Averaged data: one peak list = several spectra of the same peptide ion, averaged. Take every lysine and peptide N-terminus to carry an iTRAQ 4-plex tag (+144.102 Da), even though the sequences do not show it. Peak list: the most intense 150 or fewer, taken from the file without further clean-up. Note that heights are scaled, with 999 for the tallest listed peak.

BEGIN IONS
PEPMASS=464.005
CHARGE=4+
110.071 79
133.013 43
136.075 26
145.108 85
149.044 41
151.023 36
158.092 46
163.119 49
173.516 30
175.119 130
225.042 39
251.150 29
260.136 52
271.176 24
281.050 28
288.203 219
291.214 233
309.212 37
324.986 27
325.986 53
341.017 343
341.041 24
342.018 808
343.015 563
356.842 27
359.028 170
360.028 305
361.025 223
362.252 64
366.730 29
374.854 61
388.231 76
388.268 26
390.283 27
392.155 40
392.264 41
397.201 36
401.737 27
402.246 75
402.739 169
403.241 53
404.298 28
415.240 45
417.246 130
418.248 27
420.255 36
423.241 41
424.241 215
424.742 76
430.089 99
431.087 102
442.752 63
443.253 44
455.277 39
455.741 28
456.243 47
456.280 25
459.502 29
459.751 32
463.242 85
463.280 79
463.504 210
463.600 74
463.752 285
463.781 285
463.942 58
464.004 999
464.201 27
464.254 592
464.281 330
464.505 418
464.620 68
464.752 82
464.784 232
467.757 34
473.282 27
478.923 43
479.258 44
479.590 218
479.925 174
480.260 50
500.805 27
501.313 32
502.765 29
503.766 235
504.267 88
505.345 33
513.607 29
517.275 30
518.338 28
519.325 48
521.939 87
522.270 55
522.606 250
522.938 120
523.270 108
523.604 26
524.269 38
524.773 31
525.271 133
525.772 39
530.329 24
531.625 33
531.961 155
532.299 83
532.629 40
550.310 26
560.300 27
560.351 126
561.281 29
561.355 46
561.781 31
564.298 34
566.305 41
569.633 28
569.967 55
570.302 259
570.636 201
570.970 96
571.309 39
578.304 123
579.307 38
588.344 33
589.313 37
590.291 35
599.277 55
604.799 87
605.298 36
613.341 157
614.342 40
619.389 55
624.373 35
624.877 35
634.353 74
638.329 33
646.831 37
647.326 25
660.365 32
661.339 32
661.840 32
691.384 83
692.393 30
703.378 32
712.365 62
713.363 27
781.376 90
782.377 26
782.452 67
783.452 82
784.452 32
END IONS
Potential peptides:
1. DKISDSDKDELR | 99%
Modified residues: only the fixed ones
Stretches of unproven order: K8-D9
Peak identities: {"175.119": "y1", "288.203": "y2", "417.246": "y3", "402.739": "y5²⁺", "503.766": "y7²⁺", "561.281": "y8²⁺", "604.799": "y9²⁺", "661.339": "y10²⁺", "531.961": "y11³⁺", "260.136": "b1", "366.730": "b4²⁺", "424.241": "b5²⁺", "467.757": "b6²⁺", "525.271": "b7²⁺", "479.590": "b9³⁺", "522.606": "b10³⁺", "560.300": "b11³⁺", "158.092": "y1-NH3", "271.176": "y2-NH3", "415.240": "b5-H2O²⁺", "459.502": "precursor-H2O⁴⁺", "459.751": "precursor-NH3⁴⁺", "464.004": "precursor⁴⁺", "517.275": "int KDE", "588.344": "int KISD", "590.291": "int DSDK", "145.108": "whole tag", "403.241": "y5²⁺ M+1", "418.248": "y3 M+1", "424.742": "b5²⁺ M+1", "464.254": "precursor⁴⁺ M+1", "464.505": "precursor⁴⁺ M+2", "464.752": "precursor⁴⁺ M+3", "479.925": "b9³⁺ M+1", "480.260": "b9³⁺ M+2", "504.267": "y7²⁺ M+1", "522.938": "b10³⁺ M+1", "523.270": "b10³⁺ M+2", "523.604": "b10³⁺ M+3", "525.772": "b7²⁺ M+1", "532.299": "y11³⁺ M+1", "532.629": "y11³⁺ M+2", "561.781": "y8²⁺ M+1", "605.298": "y9²⁺ M+1", "661.840": "y10²⁺ M+1"}

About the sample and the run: Sampled organism(s): Plasmodium falciparum. Peptides were fragmented with HCD.